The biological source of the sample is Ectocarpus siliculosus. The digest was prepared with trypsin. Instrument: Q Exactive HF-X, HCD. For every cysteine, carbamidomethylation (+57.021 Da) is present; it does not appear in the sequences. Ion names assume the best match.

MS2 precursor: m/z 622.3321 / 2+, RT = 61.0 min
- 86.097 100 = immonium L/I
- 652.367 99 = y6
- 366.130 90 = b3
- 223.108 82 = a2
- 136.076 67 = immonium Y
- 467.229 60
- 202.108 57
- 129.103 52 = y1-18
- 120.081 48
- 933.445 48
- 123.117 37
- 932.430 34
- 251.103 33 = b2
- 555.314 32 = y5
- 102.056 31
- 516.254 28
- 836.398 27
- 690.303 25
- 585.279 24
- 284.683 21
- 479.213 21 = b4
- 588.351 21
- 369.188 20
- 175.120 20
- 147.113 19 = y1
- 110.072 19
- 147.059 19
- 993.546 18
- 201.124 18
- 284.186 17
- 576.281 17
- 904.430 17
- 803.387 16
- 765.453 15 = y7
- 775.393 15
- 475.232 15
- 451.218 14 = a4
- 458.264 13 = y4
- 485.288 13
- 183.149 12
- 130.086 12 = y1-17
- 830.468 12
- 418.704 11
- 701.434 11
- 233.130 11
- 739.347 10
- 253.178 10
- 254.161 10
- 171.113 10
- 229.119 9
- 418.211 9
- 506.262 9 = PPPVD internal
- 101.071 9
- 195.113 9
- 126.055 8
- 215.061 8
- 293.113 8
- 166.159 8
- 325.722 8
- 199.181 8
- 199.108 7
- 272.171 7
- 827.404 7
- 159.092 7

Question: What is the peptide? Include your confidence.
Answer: SYDILPPPVDK 99%

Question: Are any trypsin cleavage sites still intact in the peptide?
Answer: None were missed.

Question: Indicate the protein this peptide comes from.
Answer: Phosphoglycerate mutase (Esi_0254_0031, D8LJG3), residues 147 to 157.